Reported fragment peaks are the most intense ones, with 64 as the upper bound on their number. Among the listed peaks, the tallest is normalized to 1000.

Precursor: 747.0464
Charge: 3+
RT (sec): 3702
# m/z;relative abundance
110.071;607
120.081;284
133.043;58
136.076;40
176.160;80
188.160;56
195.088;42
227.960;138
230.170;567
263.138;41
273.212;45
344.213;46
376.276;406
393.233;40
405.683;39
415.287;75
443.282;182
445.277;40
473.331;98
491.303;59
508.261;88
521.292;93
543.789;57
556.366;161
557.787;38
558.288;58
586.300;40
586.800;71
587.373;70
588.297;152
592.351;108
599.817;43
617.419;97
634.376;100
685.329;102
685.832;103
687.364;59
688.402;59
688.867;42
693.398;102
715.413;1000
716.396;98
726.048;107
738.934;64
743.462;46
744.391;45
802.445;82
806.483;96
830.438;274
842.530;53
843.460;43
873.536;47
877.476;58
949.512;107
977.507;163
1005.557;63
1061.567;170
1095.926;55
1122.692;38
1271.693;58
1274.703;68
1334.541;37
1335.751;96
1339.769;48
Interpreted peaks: 376.276 y1, 491.303 y2, 592.351 y3, 693.398 y4, 806.483 y5, 344.213 b1, 443.282 b2, 556.366 b3, 716.396 b4, 830.438 b5, 977.507 b6, 557.787 b7^2, 586.300 b8^2, 1061.567 y8-64, 415.287 a2, 688.402 a4, 802.445 a5, 949.512 a6, 110.071 imm H, 120.081 imm F, 133.043 imm C(cam), 230.170 whole tag
Putative peptide: (+229.16)-NVLC(+57.02)NFHGM(+15.99)DLTTDK(+229.16), probability 0.99
Modifications: a TMT 6/10/11-plex tag on the N-terminus, carbamidomethylation on C4, oxidation on M9 and a TMT 6/10/11-plex tag on K15; Molecular formula: C90[13C]8H157N23[15N]2O30S2; Calculated mass: 2238.1179 Da; Bond coverage: 13 of 14; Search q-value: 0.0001; Source protein: Small ribosomal subunit protein eS1 (RpS3A, P55830); Protein's organism: Drosophila melanogaster; Residues whose order the peaks leave open: M9-D10

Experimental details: The sample is from Drosophila melanogaster. Sample details: material: embryos; time: 18-24 h after egg laying; extract: anti-HA immunoprecipitation; mixed conditions: BRWD3-HA IP and Oregon-R control IP, 3 replicates each. enzyme=trypsin. MS/MS on Orbitrap Fusion, fragmentation by HCD.